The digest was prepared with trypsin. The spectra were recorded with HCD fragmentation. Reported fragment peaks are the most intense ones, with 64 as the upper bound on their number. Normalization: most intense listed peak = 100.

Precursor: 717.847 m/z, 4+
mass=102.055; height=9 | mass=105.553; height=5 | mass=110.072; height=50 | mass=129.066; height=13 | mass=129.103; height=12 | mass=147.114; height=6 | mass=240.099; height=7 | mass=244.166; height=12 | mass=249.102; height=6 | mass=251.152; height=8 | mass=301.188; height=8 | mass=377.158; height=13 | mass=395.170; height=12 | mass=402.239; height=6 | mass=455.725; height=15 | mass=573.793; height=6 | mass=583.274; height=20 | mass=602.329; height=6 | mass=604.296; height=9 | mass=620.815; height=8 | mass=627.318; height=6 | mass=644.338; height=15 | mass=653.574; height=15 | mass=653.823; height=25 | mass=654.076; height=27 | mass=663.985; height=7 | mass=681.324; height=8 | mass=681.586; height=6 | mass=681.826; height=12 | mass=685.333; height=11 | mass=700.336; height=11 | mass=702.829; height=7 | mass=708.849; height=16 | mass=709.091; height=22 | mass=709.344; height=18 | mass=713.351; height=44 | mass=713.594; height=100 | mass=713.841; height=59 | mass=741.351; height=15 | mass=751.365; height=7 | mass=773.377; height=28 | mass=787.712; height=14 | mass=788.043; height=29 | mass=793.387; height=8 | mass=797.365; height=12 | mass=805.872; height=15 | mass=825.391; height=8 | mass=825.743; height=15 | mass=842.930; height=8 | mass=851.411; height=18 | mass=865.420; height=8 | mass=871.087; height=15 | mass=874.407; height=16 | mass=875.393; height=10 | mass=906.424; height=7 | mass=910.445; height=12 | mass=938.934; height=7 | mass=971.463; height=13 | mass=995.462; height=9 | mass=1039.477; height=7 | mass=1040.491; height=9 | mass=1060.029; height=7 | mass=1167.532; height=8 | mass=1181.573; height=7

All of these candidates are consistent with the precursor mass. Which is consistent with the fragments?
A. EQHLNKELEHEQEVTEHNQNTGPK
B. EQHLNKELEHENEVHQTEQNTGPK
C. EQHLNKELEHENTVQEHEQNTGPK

Result: C, EQHLNKELEHENTVQEHEQNTGPK.

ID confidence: firm, 99%
Peak annotations: y1 at 147.114; y2 at 244.166; y3 at 301.188; y4 at 402.239; y6 at 644.338; y7 at 773.377; y8 at 910.445; y8^2+ at 455.725; y9 at 1039.477; y10 at 1167.532; y13^2+ at 741.351; y14^2+ at 805.872; y15^2+ at 874.407; y15^3+ at 583.274; y16^2+ at 938.934; y17^2+ at 995.462; y17^3+ at 663.985; y20^3+ at 787.712; y21^3+ at 825.391; y22^3+ at 871.087; y22^4+ at 653.574; b3 at 395.170; b12^2+ at 751.365; b14^2+ at 851.411; y1-H2O at 129.103; y6-NH3 at 627.318; y14-NH3^2+ at 797.365; b2-H2O at 240.099; b3-H2O at 377.158; b10-H2O^2+ at 620.815; b11-H2O^2+ at 685.333; b15-H2O^2+ at 906.424; b16-NH3^2+ at 971.463; a1 at 102.055; p-H2O^4+ at 713.351; p-NH3^4+ at 713.594; int HL at 251.152; H immonium at 110.072; y22^4+ iso1 at 653.823; y22^4+ iso2 at 654.076; p-NH3^4+ iso1 at 713.841; y20^3+ iso1 at 788.043